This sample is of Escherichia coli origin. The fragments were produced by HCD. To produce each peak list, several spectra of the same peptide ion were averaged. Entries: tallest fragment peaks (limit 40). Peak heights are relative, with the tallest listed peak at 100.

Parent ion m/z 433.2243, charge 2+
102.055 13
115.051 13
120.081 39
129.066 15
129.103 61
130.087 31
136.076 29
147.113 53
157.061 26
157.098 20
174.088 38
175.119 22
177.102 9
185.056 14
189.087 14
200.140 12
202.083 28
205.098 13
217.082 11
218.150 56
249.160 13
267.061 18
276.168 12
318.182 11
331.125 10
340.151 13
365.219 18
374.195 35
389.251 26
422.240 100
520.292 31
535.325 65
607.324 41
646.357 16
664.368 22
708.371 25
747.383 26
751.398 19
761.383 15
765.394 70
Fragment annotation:
ion	m/z
y(1) +K	147.113
y(2) +A	218.150
y(3) +F	365.219
y(4) +G	422.240
y(5) +I	535.325
y(6) +E	664.368
y(7) +S	751.398
b(2) +NS	202.083
b(3) +E	331.125
y(1)-18	129.103
y(1)-17	130.087
y(2)-18	200.140
y(6)-18	646.357
b(2)-17	185.056
a(2)	174.088
internal GF-28	177.102
internal SE-28	189.087
internal GF	205.098
internal SE	217.082
internal IGF	318.182
imm E	102.055
imm F	120.081
Likeliest peptide: NSEIGFAK [very high]
Modifications: none; Calculated mass: 864.4341 Da; Explained intensity: 59%; Bond coverage: 7 of 7; Protein: Mannose-6-phosphate isomerase (manA, P00946); Order taken from the database: none